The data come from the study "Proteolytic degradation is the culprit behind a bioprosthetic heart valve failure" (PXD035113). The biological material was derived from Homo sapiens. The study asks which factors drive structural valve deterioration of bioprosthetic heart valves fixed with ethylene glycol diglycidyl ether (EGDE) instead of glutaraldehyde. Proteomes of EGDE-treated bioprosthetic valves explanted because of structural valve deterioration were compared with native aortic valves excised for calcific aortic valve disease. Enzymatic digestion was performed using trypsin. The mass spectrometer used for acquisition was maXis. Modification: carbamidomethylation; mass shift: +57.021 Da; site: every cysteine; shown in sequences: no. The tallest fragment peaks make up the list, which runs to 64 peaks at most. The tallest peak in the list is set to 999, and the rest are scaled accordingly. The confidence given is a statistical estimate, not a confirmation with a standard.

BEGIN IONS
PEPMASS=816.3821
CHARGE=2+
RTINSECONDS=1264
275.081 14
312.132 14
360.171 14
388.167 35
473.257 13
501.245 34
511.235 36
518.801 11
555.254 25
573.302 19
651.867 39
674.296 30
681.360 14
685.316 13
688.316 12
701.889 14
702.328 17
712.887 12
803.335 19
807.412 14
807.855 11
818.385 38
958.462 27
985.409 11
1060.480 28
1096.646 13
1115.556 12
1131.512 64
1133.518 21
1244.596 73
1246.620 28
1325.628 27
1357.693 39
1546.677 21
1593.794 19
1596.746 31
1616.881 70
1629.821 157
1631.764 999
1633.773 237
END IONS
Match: CNLLAEKQ[+0.9840]YGFCK
Reliability: confident
Molecular formula: C71H110N18O22S2; Precursor mass error: +0.8 ppm; Cleavages seen: 8 of 12; Observed mass: 1630.750 Da; Residues the ladder does not order: C1-N2, E6-K7, G10-F11, C12-K13
Peak labels: b2 275.081; a3 360.171; b3 388.167; a4 473.257; b4 501.245; y4 511.235; b5-NH3 555.254; y5 674.296; y6 803.335; precursor-NH3²⁺ 807.855; b8 958.462; y8 1060.480; y9 1131.512; y10 1244.596; b11 1325.628; y11 1357.693; precursor 1631.764